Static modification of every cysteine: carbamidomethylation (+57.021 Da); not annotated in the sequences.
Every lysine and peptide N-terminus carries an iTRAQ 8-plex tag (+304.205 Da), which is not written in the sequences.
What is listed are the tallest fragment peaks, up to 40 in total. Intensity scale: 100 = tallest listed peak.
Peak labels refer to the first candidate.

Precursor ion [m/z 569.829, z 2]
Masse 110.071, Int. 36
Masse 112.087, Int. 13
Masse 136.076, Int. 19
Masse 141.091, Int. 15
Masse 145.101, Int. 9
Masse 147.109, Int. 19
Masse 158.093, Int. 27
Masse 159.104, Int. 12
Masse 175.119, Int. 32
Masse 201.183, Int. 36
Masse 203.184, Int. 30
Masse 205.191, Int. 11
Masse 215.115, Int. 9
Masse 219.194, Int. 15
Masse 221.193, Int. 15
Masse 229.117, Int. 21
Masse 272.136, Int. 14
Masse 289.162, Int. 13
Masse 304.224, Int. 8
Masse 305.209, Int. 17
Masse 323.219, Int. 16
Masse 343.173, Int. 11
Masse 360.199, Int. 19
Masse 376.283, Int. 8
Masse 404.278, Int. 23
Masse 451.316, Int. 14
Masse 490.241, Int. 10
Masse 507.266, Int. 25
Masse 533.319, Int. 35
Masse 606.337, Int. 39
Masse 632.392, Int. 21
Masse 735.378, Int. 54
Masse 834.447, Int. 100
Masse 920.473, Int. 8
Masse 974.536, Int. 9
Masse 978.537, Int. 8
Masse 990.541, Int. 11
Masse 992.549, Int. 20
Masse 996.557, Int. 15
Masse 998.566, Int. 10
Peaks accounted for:
  112.09 immonium R-NH3
  158.09 y1-NH3
  175.12 y1
  215.12 y2-NH3
  229.12 int EV
  272.14 y3-NH3
  289.16 y3
  343.17 y4-NH3
  360.20 y4
  376.28 a1
  404.28 b1
  490.24 y5-NH3
  507.27 y5
  533.32 b2
  606.34 y6
  632.39 b3
  735.38 y7
Rank 1: VEVFAGGR
Match probability: 99%
Mods: only the fixed ones; Share of listed intensity explained: 45%; Backbone bonds with an ion: 6 of 7; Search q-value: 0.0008; Protein: HHIP like 1 (HHIPL1, A0A452DS15); Position in protein: 693-700; Measured neutral mass: 1137.643 Da; Residues whose order the peaks leave open: none

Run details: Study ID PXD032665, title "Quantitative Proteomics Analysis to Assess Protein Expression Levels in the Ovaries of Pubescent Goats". The sample was obtained from Capra hircus. The proteins were cleaved with trypsin. Source instrument: Q Exactive HF.